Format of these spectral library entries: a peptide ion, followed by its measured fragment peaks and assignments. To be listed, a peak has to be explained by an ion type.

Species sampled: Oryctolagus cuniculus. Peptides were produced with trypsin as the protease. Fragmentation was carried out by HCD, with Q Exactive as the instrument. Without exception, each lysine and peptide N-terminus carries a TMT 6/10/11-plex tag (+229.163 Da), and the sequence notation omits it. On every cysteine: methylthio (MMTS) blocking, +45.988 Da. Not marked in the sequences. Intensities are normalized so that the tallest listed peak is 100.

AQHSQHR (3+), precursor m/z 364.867
101.0715 4 immonium Q
110.0716 100 immonium H
112.0872 3 immonium R-NH3
158.0922 4 y1-NH3
175.1189 29 y1
212.1086 2 y3-NH3++
216.0977 1 int. SQ
230.1701 11 cleaved tag
273.2123 7 a1
275.1522 2 b3-NH3++
283.6657 3 b3++
294.1657 1 y2-H2O
295.1511 6 y2-NH3
301.2070 23 b1
312.1784 5 y2
318.1752 1 b4-H2O++
327.1819 1 b4++
332.6667 1 y5++
353.1561 2 int. QHS
401.2706 7 a2
422.2262 1 y3-H2O
423.2096 3 y3-NH3
429.2658 23 b2
440.2360 5 y3
510.2405 3 y4-NH3
527.2683 12 y4
566.3254 1 b3
653.3605 1 b4
664.3255 2 y5
Assignment confidence: 0.99